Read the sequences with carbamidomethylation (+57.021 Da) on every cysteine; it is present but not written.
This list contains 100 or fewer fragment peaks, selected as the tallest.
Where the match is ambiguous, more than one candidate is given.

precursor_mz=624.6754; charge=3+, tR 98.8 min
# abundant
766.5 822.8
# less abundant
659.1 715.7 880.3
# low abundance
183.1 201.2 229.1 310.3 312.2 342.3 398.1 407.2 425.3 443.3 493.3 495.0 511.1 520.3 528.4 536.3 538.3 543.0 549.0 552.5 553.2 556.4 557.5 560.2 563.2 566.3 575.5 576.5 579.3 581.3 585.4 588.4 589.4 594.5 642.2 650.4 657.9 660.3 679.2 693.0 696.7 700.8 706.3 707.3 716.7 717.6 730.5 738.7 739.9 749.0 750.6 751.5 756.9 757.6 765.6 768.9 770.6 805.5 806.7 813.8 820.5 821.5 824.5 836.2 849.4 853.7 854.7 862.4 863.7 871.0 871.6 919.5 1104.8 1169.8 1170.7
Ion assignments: b2 = 229.1 | b4-H2O = 425.3 | b4 = 443.3 | a5 = 528.4 | b5-H2O = 538.3 | y10^2 = 553.2 | b5 = 556.4 | b5 13C = 557.5 | y5 = 579.3 | y12^2 = 659.1 | y6 = 707.3 | y13^2 = 715.7 | y14-H2O^2 = 756.9 | y7 = 820.5 | y7 13C = 821.5 | y15^2 = 822.8 | y16^2 = 880.3
Rank 1: IDITLPDGKVIKGTSWE (very high)
Elemental formula: C85H138N20O27 | Monoisotopic mass: 1871.0040 Da | Explained intensity: 57% | Protein: Threonine--tRNA ligase, cytoplasmic (ths1, P87144) | Neutral mass: 1871.004 Da

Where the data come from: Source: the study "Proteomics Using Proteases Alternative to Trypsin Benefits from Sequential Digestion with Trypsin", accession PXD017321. Organism of origin: Schizosaccharomyces pombe OY26. The sample: strain: oy26; material: whole cell lysate; extract: in-gel digest with GluC. Peptides were produced with Glu-C as the protease. Fragmentation by CID; spectra measured on LTQ Orbitrap Elite. The fragment scans are low resolution (about ±0.5 m/z).